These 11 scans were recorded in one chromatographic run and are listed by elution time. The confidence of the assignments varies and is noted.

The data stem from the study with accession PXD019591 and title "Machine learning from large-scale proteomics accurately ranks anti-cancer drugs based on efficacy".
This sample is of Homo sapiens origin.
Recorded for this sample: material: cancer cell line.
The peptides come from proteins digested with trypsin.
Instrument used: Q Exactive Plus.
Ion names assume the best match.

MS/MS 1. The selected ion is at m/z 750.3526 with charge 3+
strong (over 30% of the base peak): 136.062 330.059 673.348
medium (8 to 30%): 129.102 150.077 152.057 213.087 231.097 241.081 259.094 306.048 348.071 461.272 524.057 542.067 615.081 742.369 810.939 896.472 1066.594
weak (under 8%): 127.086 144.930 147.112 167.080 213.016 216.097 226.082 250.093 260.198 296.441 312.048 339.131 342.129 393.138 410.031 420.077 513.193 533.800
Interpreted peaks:
| m/z | ion |
|---|---|
| 147.11 | y1 |
| 260.20 | y2 |
| 461.27 | y4 |
| 673.35 | y6 |
| 259.09 | b2 |
| 129.10 | y1-H2O |
| 742.37 | y7-H3PO4 |
| 1066.59 | y10-H3PO4 |
| 533.80 | y10-H3PO4^2+ |
| 810.94 | y15-H3PO4^2+ |
| 896.47 | y17-H3PO4^2+ |
| 241.08 | b2-H2O |
| 342.13 | b3-H2O |
| 513.19 | b5-H2O |
| 231.10 | a2 |
Best candidate: EETNGPSNQKPVKS(+79.97)PDNSIK (strong)
Calculated mass: 2248.0373 Da | Mass error: -0.6 ppm | Stretches of unproven order: T3-S14, P15-D16, N17-S18

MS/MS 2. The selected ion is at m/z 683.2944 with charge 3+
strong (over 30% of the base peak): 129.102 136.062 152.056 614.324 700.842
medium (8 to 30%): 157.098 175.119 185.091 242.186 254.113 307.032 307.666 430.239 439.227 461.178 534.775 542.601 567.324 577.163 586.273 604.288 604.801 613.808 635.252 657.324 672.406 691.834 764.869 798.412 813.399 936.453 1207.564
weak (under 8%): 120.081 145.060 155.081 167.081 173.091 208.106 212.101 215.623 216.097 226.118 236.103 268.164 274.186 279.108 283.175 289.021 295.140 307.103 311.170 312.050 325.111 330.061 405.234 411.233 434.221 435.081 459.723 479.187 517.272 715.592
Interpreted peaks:
| m/z | ion |
|---|---|
| 175.12 | y1 |
| 274.19 | y2 |
| 672.41 | y6 |
| 405.23 | y7^2+ |
| 534.78 | y10^2+ |
| 613.81 | y12^2+ |
| 657.32 | y13^2+ |
| 700.84 | y14^2+ |
| 764.87 | y16^2+ |
| 813.40 | y17^2+ |
| 577.16 | b6 |
| 604.80 | y12-H2O^2+ |
| 691.83 | y14-H2O^2+ |
| 325.11 | b4-H3PO4 |
| 479.19 | b6-H3PO4 |
| 212.10 | int. GPG |
| 216.10 | int. GAS |
| 226.12 | int. PGA |
Best candidate: (-17.03)-QS(+79.97)SGPGASSGTSGDHGELVVR (weak) / (-17.03)-QSS(+79.97)GPGASSGTSGDHGELVVR (weak)

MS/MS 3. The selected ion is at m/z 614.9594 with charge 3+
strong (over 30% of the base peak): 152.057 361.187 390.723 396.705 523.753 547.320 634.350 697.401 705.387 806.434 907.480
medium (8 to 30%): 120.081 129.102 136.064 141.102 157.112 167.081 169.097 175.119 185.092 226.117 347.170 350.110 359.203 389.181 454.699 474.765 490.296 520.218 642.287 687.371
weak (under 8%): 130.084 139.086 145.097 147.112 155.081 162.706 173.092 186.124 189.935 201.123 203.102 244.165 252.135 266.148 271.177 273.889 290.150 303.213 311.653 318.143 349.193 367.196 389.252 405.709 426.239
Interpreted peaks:
| m/z | ion |
|---|---|
| 175.12 | y1 |
| 389.25 | y3 |
| 490.30 | y4 |
| 547.32 | y5 |
| 634.35 | y6 |
| 705.39 | y7 |
| 806.43 | y8 |
| 907.48 | y9 |
| 169.10 | b2 |
| 226.12 | b3 |
| 389.18 | b4 |
| 271.18 | y2-NH3 |
| 186.12 | y3-H2O^2+ |
| 687.37 | y7-H2O |
| 642.29 | b7-H3PO4 |
| 141.10 | a2 |
| 361.19 | a4 |
| 318.14 | int. PGY |
Best candidate: APGYPSS(+79.97)PVTTASGTTLR (moderate) / APGYPS(+79.97)SPVTTASGTTLR (very weak)

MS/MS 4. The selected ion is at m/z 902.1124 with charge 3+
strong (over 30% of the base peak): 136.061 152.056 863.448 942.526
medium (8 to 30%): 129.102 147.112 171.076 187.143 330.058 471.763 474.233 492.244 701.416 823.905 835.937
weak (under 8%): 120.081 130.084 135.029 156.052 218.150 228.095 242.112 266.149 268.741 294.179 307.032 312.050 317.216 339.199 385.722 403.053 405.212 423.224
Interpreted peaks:
| m/z | ion |
|---|---|
| 147.11 | y1 |
| 218.15 | y2 |
| 317.22 | y3 |
| 701.42 | y7 |
| 942.53 | y10 |
| 471.76 | y10^2+ |
| 835.94 | y17^2+ |
| 339.20 | b3 |
| 129.10 | y1-H2O |
| 130.08 | y1-NH3 |
| 294.18 | y6-NH3^2+ |
| 385.72 | y8-H2O^2+ |
| 423.22 | b4-NH3 |
| 242.11 | int. PGS |
Best candidate: QPLTS(+79.97)PGSVSPSRDSSVPGSPSSIVAK (weak) / QPLTSPGSVS(+79.97)PSRDSSVPGSPSSIVAK (very weak) / QPLTSPGS(+79.97)VSPSRDSSVPGSPSSIVAK (very weak)

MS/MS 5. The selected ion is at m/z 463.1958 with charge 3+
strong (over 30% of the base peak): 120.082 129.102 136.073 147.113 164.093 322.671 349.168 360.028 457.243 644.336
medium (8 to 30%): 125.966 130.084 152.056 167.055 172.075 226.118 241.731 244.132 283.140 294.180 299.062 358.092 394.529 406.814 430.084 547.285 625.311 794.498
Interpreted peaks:
| m/z | ion |
|---|---|
| 147.11 | y1 |
| 294.18 | y2 |
| 244.13 | b2 |
| 457.24 | b4 |
| 129.10 | y1-H2O |
| 130.08 | y1-NH3 |
| 226.12 | b2-H2O |
| 120.08 | imm(F) |
| 136.07 | imm(Y) |
Best candidate: DKVNC(+57.02)S(+79.97)FYFK (strong)
Calculated mass: 1386.5679 Da | Mass error: -1.7 ppm | Stretches of unproven order: D1-K2, V3-N4, C5-Y8

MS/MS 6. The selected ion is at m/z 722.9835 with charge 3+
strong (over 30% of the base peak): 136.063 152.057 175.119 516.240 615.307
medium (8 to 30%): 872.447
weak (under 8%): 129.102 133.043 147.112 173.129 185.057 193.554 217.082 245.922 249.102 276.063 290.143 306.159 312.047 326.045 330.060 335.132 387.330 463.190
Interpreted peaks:
| m/z | ion |
|---|---|
| 175.12 | y1 |
| 290.14 | y2 |
| 516.24 | y4 |
| 615.31 | y5 |
| 872.45 | y8 |
| 133.04 | imm(C(cam)) |
Best candidate: QPSGAGLC(+57.02)DIS(+79.97)EGTVVPEDR (weak) / QPS(+79.97)GAGLC(+57.02)DISEGTVVPEDR (very weak)

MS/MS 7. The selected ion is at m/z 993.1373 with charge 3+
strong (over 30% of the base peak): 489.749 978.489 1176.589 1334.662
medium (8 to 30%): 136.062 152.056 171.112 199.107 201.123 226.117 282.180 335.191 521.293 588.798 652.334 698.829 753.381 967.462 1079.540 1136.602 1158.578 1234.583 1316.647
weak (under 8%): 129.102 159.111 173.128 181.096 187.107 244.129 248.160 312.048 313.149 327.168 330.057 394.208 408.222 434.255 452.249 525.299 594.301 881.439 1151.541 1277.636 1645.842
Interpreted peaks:
| m/z | ion |
|---|---|
| 248.16 | y2 |
| 335.19 | y3 |
| 521.29 | y5 |
| 652.33 | y6 |
| 753.38 | y7 |
| 881.44 | y8 |
| 978.49 | y9 |
| 489.75 | y9^2+ |
| 1079.54 | y10 |
| 1176.59 | y11 |
| 588.80 | y11^2+ |
| 1277.64 | y12 |
| 1334.66 | y13 |
| 1645.84 | y16 |
| 201.12 | b2 |
| 967.46 | b9 |
| 1151.54 | b11 |
| 129.10 | y1-H2O |
| 1158.58 | y11-H2O |
| 1316.65 | y13-H2O |
| 282.18 | b3-H2O |
| 525.30 | b6-H3PO4 |
| 1234.58 | b12-H3PO4 |
| 173.13 | a2 |
| 159.11 | int. SV-CO |
| 171.11 | int. LG |
| 181.10 | int. PT-H2O |
| 187.11 | int. SV |
| 199.11 | int. PT |
| 226.12 | int. PQ |
| 244.13 | int. SVG |
| 327.17 | int. TPQ |
Best candidate: LSVGS(+79.97)VTSRPST(+79.97)PTLGTPTPQTMSVSTK (weak) / LSVGSVTS(+79.97)RPST(+79.97)PTLGTPTPQTMSVSTK (very weak) / LSVGSVT(+79.97)SRPST(+79.97)PTLGTPTPQTMSVSTK (very weak) / LSVGS(+79.97)VTSRPS(+79.97)TPTLGTPTPQTMSVSTK (very weak)

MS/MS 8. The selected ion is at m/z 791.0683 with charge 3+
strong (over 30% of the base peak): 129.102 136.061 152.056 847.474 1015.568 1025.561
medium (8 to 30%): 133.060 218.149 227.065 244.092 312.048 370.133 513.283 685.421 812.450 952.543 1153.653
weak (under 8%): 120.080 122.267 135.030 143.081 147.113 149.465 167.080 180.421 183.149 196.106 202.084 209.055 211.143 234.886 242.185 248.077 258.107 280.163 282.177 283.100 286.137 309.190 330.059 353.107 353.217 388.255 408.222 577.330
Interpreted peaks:
| m/z | ion |
|---|---|
| 147.11 | y1 |
| 218.15 | y2 |
| 388.26 | y4 |
| 685.42 | y7 |
| 1025.56 | y10 |
| 513.28 | y10^2+ |
| 1153.65 | y11 |
| 577.33 | y11^2+ |
| 847.47 | y17^2+ |
| 952.54 | y19^2+ |
| 244.09 | b2 |
| 129.10 | y1-H2O |
| 1015.57 | y21-H3PO4^2+ |
| 227.07 | b2-NH3 |
| 283.10 | b3-H2O |
| 370.13 | b4-H3PO4 |
| 143.08 | int. AA |
| 183.15 | int. PL-CO |
| 211.14 | int. PL |
| 242.19 | int. LK |
| 258.11 | int. AAD |
| 286.14 | int. ADV |
| 353.22 | int. PLAA |
Best candidate: DQGS(+79.97)PLAAADVLKPQDSPLGLAK (strong)
Calculated mass: 2370.1832 Da | Mass error: -0.1 ppm | Stretches of unproven order: D1-Q2, G3-S4, P5-L6, A7-L12, P14-D16, S17-L19, G20-L21

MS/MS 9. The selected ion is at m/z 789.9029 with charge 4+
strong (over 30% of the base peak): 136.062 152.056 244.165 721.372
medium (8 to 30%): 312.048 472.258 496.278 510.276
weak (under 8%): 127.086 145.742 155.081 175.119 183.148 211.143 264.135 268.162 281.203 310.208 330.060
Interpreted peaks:
| m/z | ion |
|---|---|
| 244.17 | y2 |
| 472.26 | y4 |
| 510.28 | b4 |
| 721.37 | b6 |
| 496.28 | int. PGLLD |
Best candidate: RPQQPNPPSAPLVPGLLDQSNPLST(+79.97)PMPK (very weak) / RPQQPNPPS(+79.97)APLVPGLLDQSNPLSTPMPK (very weak) / RPQQPNPPSAPLVPGLLDQSNPLS(+79.97)TPMPK (very weak) / RPQQPNPPSAPLVPGLLDQS(+79.97)NPLSTPMPK (very weak)

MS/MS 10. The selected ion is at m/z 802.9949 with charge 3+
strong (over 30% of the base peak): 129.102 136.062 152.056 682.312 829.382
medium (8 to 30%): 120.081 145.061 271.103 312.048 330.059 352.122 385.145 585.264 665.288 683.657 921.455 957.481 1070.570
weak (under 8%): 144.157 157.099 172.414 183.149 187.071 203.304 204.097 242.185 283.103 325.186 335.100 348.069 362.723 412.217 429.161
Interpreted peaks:
| m/z | ion |
|---|---|
| 271.10 | y2 |
| 385.15 | y3 |
| 585.26 | y5 |
| 682.31 | y6 |
| 829.38 | y7 |
| 957.48 | y8 |
| 1070.57 | y9 |
| 921.46 | y16^2+ |
| 145.06 | b2 |
| 665.29 | y6-NH3 |
| 242.19 | int. LK |
| 412.22 | int. PSIN |
| 429.16 | int. PDSE |
| 120.08 | imm(F) |
Best candidate: SGS(+79.97)SS(+79.97)PDSEITELKFPSINHD (very weak) / SGSS(+79.97)S(+79.97)PDSEITELKFPSINHD (very weak) / SGS(+79.97)S(+79.97)SPDSEITELKFPSINHD (very weak)

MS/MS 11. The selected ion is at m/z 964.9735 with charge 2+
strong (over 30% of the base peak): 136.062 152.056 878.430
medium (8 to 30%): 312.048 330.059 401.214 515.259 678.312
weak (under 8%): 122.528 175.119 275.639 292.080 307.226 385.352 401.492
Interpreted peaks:
| m/z | ion |
|---|---|
| 175.12 | y1 |
| 401.21 | y3 |
| 515.26 | y4 |
| 678.31 | y5 |
| 878.43 | y7 |
Best candidate: ITIS(+79.97)SLQDLSIYNPER (very weak) / ITISS(+79.97)LQDLSIYNPER (very weak) / IT(+79.97)ISSLQDLSIYNPER (very weak)